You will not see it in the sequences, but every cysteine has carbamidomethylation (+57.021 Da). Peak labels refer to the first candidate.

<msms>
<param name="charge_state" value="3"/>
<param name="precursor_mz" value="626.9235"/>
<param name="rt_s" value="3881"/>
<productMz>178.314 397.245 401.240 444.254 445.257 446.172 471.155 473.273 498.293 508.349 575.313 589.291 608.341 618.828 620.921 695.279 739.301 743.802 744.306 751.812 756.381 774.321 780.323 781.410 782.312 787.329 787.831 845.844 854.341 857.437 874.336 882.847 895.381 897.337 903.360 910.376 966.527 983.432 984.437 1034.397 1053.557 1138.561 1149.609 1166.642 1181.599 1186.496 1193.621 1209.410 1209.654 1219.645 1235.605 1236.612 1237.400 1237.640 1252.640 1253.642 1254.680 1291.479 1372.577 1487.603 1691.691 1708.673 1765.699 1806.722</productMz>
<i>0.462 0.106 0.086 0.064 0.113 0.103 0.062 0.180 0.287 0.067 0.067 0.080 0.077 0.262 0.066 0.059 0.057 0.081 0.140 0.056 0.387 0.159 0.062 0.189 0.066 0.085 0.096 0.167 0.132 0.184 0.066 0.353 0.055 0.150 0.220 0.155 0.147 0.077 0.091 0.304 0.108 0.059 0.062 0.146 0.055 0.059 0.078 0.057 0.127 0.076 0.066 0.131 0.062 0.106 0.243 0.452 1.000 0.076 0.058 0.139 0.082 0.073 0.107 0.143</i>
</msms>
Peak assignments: [(751.812, "y13(2+)"), (780.323, "y14(2+) +G"), (589.291, "z6"), (983.432, "z9 +HCP"), (743.802, "z13(2+)"), (845.844, "z15(2+) +FG"), (903.360, "z16(2+) +D"), (874.336, "b16(2+)"), (695.279, "c6"), (782.312, "c7 +S"), (897.337, "c8 +D"), (1034.397, "c9 +H"), (1291.479, "c11 +CP"), (774.321, "c14(2+) +KGA"), (854.341, "c15(2+) +C"), (882.847, "c16(2+) +G"), (984.437, "z9+1"), (1186.496, "z11+1"), (1372.577, "z12+1"), (1487.603, "z13+1"), (1691.691, "z15+1"), (1806.722, "z16+1"), (620.921, "prec-18(3+)"), (744.306, "z13(2+) 13C")]
Candidates, best first: {"GDFGDWSDHCPKGACGL": "99%"}
Modified residues: only the fixed ones; Bonds covered: 12 of 16; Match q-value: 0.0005; Source protein: Vitelline membrane outer layer protein 1 homolog (VMO1, Q7Z5L0); Protein positions: 160-176; Order not fixed by the main ion series: D5-W6, C10-P11, K12-A14

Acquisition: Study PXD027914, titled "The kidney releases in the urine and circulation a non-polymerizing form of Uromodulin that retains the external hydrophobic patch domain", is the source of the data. Species: Homo sapiens. The digest was prepared with chymotrypsin. Tandem mass spectra were obtained by EThcD.